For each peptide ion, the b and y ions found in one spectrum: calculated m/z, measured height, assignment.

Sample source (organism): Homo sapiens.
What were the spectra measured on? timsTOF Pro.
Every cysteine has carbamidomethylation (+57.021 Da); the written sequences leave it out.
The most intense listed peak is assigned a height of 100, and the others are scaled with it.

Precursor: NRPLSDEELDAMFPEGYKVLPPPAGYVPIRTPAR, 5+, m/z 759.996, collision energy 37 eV
271.151	97	b2
300.682	8	y5++
471.220	78	b8++
527.762	66	b9++
568.320	72	b5
585.275	94	b10++
649.372	79	y12++
697.899	74	y13++
746.425	86	y14++
802.967	91	y15++
810.494	27	y7
909.563	66	y8
916.549	78	y17++
941.432	100	b8
1153.062	9	b20++
1240.580	73	b11
1334.160	8	b24++

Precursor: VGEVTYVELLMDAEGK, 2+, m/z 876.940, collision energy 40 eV
286.140	88	b3
333.177	33	y3
385.208	100	b4
404.214	8	y4
486.256	26	b5
519.241	64	y5
649.319	33	b6
650.281	21	y6
748.388	19	b7
763.365	39	y7
876.450	29	y8
877.430	22	b8
990.514	28	b9
1005.492	46	y9
1103.598	23	b10
1104.561	20	y10
1234.639	12	b11
1267.624	20	y11
1368.672	14	y12
1467.740	8	y13

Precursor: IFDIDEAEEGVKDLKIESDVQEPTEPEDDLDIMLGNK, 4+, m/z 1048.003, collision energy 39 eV
318.177	79	y3
562.302	27	y5
604.298	53	b5
675.386	19	y6
680.327	63	y12++
744.848	71	y13++
790.413	41	y7
843.898	91	y15++
903.497	84	y8
972.449	100	y17++
972.994	79	b17++
1123.557	76	b20++
1133.551	71	y10
1252.108	90	b22++
1351.158	50	b24++
1359.646	42	y12
1415.679	8	b25++
1686.789	34	y15

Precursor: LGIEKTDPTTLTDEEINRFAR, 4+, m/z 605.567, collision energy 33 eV
517.773	46	y8++
575.286	80	y9++
585.324	48	b11++
625.810	100	y10++
682.352	49	y11++
732.876	66	y12++
757.409	28	b7
776.453	38	y6
783.400	45	y13++
831.926	64	y14++
889.439	41	y15++
939.963	51	y16++
1034.538	23	y8
1056.557	40	b10

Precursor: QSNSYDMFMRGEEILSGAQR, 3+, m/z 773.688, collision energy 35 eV
372.722	81	y7++
417.173	48	b4
431.236	63	y4
518.268	70	y5
608.326	34	y11++
630.760	55	b10++
631.352	100	y6
673.846	99	y12++
695.263	34	b6
744.436	54	y7
747.380	58	y13++
812.900	30	y14++
870.414	41	y15++
951.945	68	y16++
973.372	34	b8
995.461	43	y17++
1052.483	85	y18++
1059.543	59	y10
1095.999	58	y19++

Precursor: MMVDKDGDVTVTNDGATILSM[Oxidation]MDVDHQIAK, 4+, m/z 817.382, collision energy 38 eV
218.150	100	y2
263.088	50	b2
477.184	75	b4
605.279	49	b5
645.794	61	y11++
720.305	76	b6
873.432	40	y16++
892.354	41	b8
930.945	88	y17++
987.967	61	y18++
988.969	64	b19++
991.422	42	b9
1032.485	7	b20++
1038.490	41	y19++
1092.470	28	b10
1290.582	57	y11
1292.586	20	b12

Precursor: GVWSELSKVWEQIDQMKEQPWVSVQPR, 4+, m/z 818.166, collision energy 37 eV
272.172	67	y2
400.230	85	y3
430.208	31	b4
559.251	45	b5
586.331	70	y5
685.399	100	y6
806.917	91	y13++
864.430	92	y14++
871.478	65	y7
920.972	99	y15++
968.531	49	y8
985.002	42	y16++
986.531	55	b9
1087.533	81	b18++
1096.590	81	y9
1142.563	77	y18++

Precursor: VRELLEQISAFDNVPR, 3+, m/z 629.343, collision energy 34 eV
272.172	34	y2
370.719	40	b6++
371.240	69	y3
374.193	92	y6++
434.748	68	b7++
485.283	54	y4
498.303	54	b4
534.806	52	b9++
570.325	39	b10++
573.799	68	y10++
600.310	100	y5
611.388	89	b5
740.430	92	b6
747.378	48	y6
818.416	26	y7
868.489	71	b7
905.448	63	y8
981.573	44	b8
1018.532	46	y9
1068.605	39	b9
1139.642	15	b10

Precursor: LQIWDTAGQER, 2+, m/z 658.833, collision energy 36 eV
242.150	97	b2
355.234	71	b3
489.242	13	y4
541.313	82	b4
560.279	97	y5
656.340	51	b5
661.326	100	y6
776.353	59	y7
962.433	51	y8
1075.517	82	y9

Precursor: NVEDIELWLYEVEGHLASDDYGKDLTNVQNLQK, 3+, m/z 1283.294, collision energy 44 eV
458.188	74	b4
700.315	17	b6
760.907	100	y13++
813.399	16	b7
843.468	20	y7
1011.511	47	y18++
1112.562	41	b9
1172.627	55	y10
1452.682	60	b25++

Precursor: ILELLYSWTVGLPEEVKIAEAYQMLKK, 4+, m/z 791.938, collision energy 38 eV
275.208	41	y2
356.218	25	b3
388.292	38	y3
469.302	100	b4
519.332	34	y4
582.386	22	b5
647.391	14	y5
661.879	22	y11++
745.449	48	b6
810.454	41	y6
881.491	18	y7
888.982	46	y15++
945.524	35	y16++
974.035	55	y17++
1010.534	24	y8
1018.561	15	b8
1023.569	28	y18++
1074.093	53	y19++
1081.571	4	y9
1119.609	17	b9
1167.132	17	y20++
1292.180	42	y22++
1322.750	34	y11
1323.707	28	b23++

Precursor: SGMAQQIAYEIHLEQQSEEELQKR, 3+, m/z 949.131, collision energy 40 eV
603.255	31	b6
702.342	63	y11++
716.340	23	b7
883.955	59	y14++
948.477	41	y15++
950.440	82	b9
1018.516	30	y8
1065.527	40	y17++
1186.098	100	y19++
1192.567	12	b11
1250.127	39	y20++
1272.090	43	b22++

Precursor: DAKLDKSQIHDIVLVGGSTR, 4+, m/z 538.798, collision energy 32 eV
315.166	50	b3
420.220	61	y4
428.250	83	b4
477.242	60	y5
543.277	35	b5
568.807	46	b10++
576.310	100	y6
577.320	14	y11++
626.320	35	b11++
671.372	16	b6
682.862	48	b12++
689.394	40	y7
732.396	50	b13++
788.938	35	b14++
886.463	44	b8
901.547	38	y9
1153.632	37	y11

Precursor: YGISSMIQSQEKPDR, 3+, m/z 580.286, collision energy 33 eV
221.092	27	b2
334.176	29	b3
387.199	42	y3
430.217	58	y7++
494.246	33	y8++
515.294	55	y4
550.788	58	y9++
616.309	42	y10++
639.281	27	b6
644.336	54	y5
659.825	47	y11++
676.829	32	b12++
703.341	94	y12++
759.883	22	y13++
772.395	35	y6
788.393	37	y14++
859.427	73	y7
987.485	100	y8
1095.514	22	b10
1100.569	44	y9
1318.642	8	y11
1405.674	20	y12